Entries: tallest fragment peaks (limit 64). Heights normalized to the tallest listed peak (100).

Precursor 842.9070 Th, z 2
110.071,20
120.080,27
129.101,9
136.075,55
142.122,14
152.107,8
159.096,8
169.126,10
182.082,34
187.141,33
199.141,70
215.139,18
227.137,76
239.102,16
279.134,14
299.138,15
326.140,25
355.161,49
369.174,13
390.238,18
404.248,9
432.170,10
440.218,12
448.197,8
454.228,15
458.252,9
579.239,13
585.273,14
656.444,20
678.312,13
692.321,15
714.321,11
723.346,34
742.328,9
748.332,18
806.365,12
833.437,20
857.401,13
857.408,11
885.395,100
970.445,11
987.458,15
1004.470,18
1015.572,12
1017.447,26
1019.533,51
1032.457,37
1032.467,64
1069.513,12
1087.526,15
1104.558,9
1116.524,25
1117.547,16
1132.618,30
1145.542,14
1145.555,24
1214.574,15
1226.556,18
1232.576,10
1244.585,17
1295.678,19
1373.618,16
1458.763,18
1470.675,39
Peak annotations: 182.082: y1, 239.102: y2, 326.140: y3, 723.346: y6, 1017.447: y8, 1116.524: y9, 1244.585: y10, 1373.618: y11, 1470.675: y12, 215.139: b2, 1226.556: y10-H2O, 678.312: y11-H2O++, 187.141: a2, 355.161: internal PEQ, 432.170: internal MYH, 448.197: internal YHF, 454.228: internal PEQV, 579.239: internal MYHF, 585.273: internal PEQVM, 748.332: internal PEQVMY, 110.071: H immonium, 120.080: F immonium, 136.075: Y immonium
Suggested sequence: LTPEQVMYHFISGY
Assignment confidence: very strong
Formula: C79H113N17O22S; Theoretical neutral mass: 1683.7967 Da; Precursor mass error: +1.6 ppm; Intensity explained: 38%; Cleavages seen: 9 of 13

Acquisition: Protein cleavage by trypsin.